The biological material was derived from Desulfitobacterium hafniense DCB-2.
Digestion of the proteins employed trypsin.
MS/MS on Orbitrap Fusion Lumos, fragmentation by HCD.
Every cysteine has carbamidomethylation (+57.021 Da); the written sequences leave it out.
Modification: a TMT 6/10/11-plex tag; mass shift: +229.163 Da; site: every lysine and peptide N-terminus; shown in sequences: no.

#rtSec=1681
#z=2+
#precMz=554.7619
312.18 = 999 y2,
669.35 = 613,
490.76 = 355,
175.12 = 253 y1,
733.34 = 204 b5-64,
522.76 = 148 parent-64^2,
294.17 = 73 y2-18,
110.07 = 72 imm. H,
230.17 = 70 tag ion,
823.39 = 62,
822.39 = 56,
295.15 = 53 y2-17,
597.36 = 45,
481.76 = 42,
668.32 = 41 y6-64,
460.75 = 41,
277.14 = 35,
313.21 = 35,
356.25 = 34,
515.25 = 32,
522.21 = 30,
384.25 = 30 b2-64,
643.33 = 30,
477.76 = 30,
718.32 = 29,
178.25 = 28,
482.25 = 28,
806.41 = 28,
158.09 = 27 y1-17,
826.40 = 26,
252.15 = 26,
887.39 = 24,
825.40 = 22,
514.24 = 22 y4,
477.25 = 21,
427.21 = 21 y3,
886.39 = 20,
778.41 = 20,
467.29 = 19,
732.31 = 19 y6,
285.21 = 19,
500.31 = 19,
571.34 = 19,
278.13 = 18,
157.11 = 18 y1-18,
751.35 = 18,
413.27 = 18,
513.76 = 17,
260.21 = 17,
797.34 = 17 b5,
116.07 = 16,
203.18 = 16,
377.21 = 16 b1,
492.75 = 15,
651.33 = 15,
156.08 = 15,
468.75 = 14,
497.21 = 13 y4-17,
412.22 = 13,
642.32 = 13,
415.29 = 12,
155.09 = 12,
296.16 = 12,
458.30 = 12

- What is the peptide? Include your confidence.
  M(+15.99)AM(+15.99)SDHR (0.99)

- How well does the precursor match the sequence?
  Using the theoretical m/z of 554.7575, one obtains an error of +8.0 ppm.

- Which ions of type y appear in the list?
  y1, y2, y3, y4 and y6.

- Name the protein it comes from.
  Ribonuclease J (rnj, B8FQY7), residues 309 to 315.